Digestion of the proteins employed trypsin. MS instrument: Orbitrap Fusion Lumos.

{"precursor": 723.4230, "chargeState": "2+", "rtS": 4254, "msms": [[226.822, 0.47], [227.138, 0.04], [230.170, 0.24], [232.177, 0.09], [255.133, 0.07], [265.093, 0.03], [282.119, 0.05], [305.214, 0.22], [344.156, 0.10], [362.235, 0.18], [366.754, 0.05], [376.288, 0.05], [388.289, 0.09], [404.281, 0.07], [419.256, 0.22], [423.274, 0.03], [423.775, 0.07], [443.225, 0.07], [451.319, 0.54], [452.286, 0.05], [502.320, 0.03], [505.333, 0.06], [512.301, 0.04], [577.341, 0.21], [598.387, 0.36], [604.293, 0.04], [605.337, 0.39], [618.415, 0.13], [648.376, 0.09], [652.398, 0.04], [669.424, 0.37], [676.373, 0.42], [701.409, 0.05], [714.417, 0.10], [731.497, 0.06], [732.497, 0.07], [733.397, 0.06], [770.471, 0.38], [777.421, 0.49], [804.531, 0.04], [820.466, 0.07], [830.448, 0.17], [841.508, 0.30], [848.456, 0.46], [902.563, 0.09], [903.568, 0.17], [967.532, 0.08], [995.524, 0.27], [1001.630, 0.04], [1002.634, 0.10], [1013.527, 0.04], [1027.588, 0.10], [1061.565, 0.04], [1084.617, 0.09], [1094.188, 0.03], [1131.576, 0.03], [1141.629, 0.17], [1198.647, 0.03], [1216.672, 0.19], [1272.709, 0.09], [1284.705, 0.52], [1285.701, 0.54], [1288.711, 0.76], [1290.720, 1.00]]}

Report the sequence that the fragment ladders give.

The precursor at m/z 723.4230, charge 2+, has a neutral mass of 1444.831 Da.

y series from the C-terminal end, starting value H2O + H+ (19.018):
y1 451.319: +432.301 = K(+304.21)
y2 598.387: +147.068 = F
y3 669.424: +71.037 = A
y4 770.471: +101.047 = T
y5 841.508: +71.037 = A
y6 1027.588: +186.080 = W
y7 1084.617: +57.029 = G
From the last y ion up to MH+: 361.22 = G with the terminal +304.21

b ions read from the N-terminal end; the starting point is a proton (1.007):
b1 362.235: +361.228 = G with the terminal +304.21
b2 419.256: +57.021 = G
b3 605.337: +186.081 = W
b4 676.373: +71.036 = A
b5 777.421: +101.048 = T
b6 848.456: +71.035 = A
b7 995.524: +147.068 = F
Interval from the last b ion to the full peptide (MH+ less H2O): 432.30 = K(+304.21)

The peptide that matches is [+304.2071]-GGWATAFK[+304.2071], with a calculated mass of 1444.832 Da.

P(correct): 0.99
Explained peaks:
| m/z | ion |
|---|---|
| 305.214 | cleaved tag |
| 362.235 | b1 |
| 419.256 | b2 |
| 451.319 | y1 |
| 577.341 | a3 |
| 598.387 | y2 |
| 605.337 | b3 |
| 648.376 | a4 |
| 652.398 | y3-17 |
| 669.424 | y3 |
| 676.373 | b4 |
| 714.417 | precursor-18(2+) |
| 770.471 | y4 |
| 777.421 | b5 |
| 820.466 | a6 |
| 830.448 | b6-18 |
| 841.508 | y5 |
| 848.456 | b6 |
| 967.532 | a7 |
| 995.524 | b7 |
| 1027.588 | y6 |
| 1084.617 | y7 |